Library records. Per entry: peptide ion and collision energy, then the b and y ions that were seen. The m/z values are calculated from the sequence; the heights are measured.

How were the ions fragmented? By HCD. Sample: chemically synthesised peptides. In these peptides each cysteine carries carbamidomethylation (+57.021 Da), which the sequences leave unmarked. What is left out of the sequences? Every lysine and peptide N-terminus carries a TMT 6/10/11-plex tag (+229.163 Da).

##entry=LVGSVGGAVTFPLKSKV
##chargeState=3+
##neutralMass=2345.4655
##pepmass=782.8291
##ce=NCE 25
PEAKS
Masse 343.254 Int. 53 [b1]
Masse 442.323 Int. 40 [b2]
Masse 460.321 Int. 10 [y4++]
Masse 562.376 Int. 19 [y3]
Masse 565.389 Int. 100 [y6++]
Masse 586.376 Int. 15 [b4]
Masse 638.923 Int. 36 [y7++]
Masse 685.445 Int. 28 [b5]
Masse 689.447 Int. 31 [y8++]
Masse 738.981 Int. 23 [y9++]
Masse 803.011 Int. 20 [y11++]
Masse 831.521 Int. 68 [y12++]
Masse 870.525 Int. 23 [b8]
Masse 881.056 Int. 11 [y13++]
Masse 893.056 Int. 13 [b14++]
Masse 953.082 Int. 34 [y15++]
Masse 969.593 Int. 16 [b9]
Masse 1002.617 Int. 59 [y16++]
Masse 1070.641 Int. 15 [b10]
Masse 1129.771 Int. 50 [y6]
Masse 1217.709 Int. 13 [b11]
$$$$

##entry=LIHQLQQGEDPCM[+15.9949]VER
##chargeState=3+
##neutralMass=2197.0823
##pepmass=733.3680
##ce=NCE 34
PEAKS
Masse 175.119 Int. 6 [y1]
Masse 297.202 Int. 11 [b3++]
Masse 304.162 Int. 3 [y2]
Masse 343.254 Int. 8 [b1]
Masse 361.232 Int. 100 [b4++]
Masse 403.230 Int. 3 [y3]
Masse 404.178 Int. 7 [y6++]
Masse 417.774 Int. 28 [b5++]
Masse 456.338 Int. 17 [b2]
Masse 461.691 Int. 1 [y7++]
Masse 481.803 Int. 25 [b6++]
Masse 545.832 Int. 8 [b7++]
Masse 550.265 Int. 1 [y4]
Masse 574.343 Int. 3 [b8++]
Masse 593.397 Int. 25 [b3]
Masse 638.864 Int. 2 [b9++]
Masse 696.378 Int. 5 [b10++]
Masse 721.456 Int. 9 [b4]
Masse 807.349 Int. 14 [y6]
Masse 834.540 Int. 5 [b5]
Masse 922.376 Int. 2 [y7]
Masse 962.598 Int. 2 [b6]
Masse 1108.440 Int. 4 [y9]
Masse 1236.498 Int. 2 [y10]
$$$$

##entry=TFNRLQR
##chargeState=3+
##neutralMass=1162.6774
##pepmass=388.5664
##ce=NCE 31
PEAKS
Masse 175.119 Int. 100 [y1]
Masse 208.634 Int. 4 [y3++]
Masse 286.685 Int. 6 [y4++]
Masse 303.178 Int. 53 [y2]
Masse 331.218 Int. 59 [b1]
Masse 343.706 Int. 4 [y5++]
Masse 374.719 Int. 63 [b4++]
Masse 416.262 Int. 56 [y3]
Masse 431.261 Int. 20 [b5++]
Masse 478.286 Int. 48 [b2]
Masse 495.290 Int. 52 [b6++]
Masse 592.329 Int. 21 [b3]
$$$$

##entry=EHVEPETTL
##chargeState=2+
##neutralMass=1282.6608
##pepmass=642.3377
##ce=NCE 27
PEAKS
Masse 233.150 Int. 16 [y2]
Masse 334.197 Int. 7 [y3]
Masse 359.213 Int. 1 [b1]
Masse 362.695 Int. 7 [b4++]
Masse 411.221 Int. 6 [b5++]
Masse 463.240 Int. 2 [y4]
Masse 475.743 Int. 33 [b6++]
Masse 496.272 Int. 7 [b2]
Masse 526.267 Int. 38 [b7++]
Masse 560.293 Int. 49 [y5]
Masse 576.790 Int. 20 [b8++]
Masse 595.340 Int. 17 [b3]
Masse 689.335 Int. 4 [y6]
Masse 724.383 Int. 100 [b4]
Masse 950.478 Int. 15 [b6]
Masse 1051.526 Int. 9 [b7]
$$$$

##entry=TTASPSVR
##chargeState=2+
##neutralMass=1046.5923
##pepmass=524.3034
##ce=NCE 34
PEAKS
Masse 175.119 Int. 100 [y1]
Masse 274.187 Int. 7 [y2]
Masse 331.218 Int. 28 [b1]
Masse 432.266 Int. 7 [b2]
Masse 503.303 Int. 34 [b3]
Masse 590.335 Int. 76 [b4]
Masse 616.341 Int. 9 [y6]
Masse 717.389 Int. 43 [y7]
Masse 774.419 Int. 55 [b6]
Masse 873.488 Int. 39 [b7]
$$$$